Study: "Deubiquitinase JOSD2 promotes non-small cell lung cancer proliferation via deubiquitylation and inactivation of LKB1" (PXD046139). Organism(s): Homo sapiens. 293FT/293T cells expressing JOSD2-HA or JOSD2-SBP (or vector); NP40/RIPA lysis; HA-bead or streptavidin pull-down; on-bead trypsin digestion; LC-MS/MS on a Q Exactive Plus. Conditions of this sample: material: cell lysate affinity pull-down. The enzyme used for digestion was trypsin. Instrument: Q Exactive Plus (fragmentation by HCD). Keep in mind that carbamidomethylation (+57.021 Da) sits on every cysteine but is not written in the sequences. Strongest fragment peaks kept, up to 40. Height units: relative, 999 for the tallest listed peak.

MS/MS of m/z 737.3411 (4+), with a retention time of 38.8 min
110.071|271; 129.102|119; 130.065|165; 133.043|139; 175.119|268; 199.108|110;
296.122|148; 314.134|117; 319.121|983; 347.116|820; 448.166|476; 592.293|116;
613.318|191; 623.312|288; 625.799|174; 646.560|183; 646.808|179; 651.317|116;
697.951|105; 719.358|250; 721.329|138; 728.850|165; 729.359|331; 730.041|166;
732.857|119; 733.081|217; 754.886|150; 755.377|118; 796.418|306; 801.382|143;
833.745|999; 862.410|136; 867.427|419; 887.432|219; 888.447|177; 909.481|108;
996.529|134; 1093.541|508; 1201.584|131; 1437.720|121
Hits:
1. CWTPSEPESVHQAPDTQSISHFLHR, 0.90
Modifications: only the fixed ones
Theoretical neutral mass: 2945.3515 Da
Mass error: -5.5 ppm
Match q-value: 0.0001
Species: Homo sapiens
Labelled peaks:
110.071|271 imm H; 129.102|119 ?; 130.065|165 ?; 133.043|139 a1; 175.119|268 y1; 199.108|110 int. TP;
296.122|148 int. PSE-H2O; 314.134|117 int. PSE; 319.121|983 a2; 347.116|820 b2; 448.166|476 b3; 592.293|116 ?;
613.318|191 y10++; 623.312|288 ?; 625.799|174 ?; 646.560|183 ?; 646.808|179 ?; 651.317|116 ?;
697.951|105 ?; 719.358|250 y12++; 721.329|138 ?; 728.850|165 ?; 729.359|331 y19+++; 730.041|166 ?;
732.857|119 p-H2O++++; 733.081|217 p-NH3++++; 754.886|150 y13++; 755.377|118 ?; 796.418|306 y6; 801.382|143 y21+++;
833.745|999 y22+++; 862.410|136 ?; 867.427|419 y23+++; 887.432|219 y15++; 888.447|177 ?; 909.481|108 ?;
996.529|134 y8; 1093.541|508 y19++; 1201.584|131 y21++; 1437.720|121 y12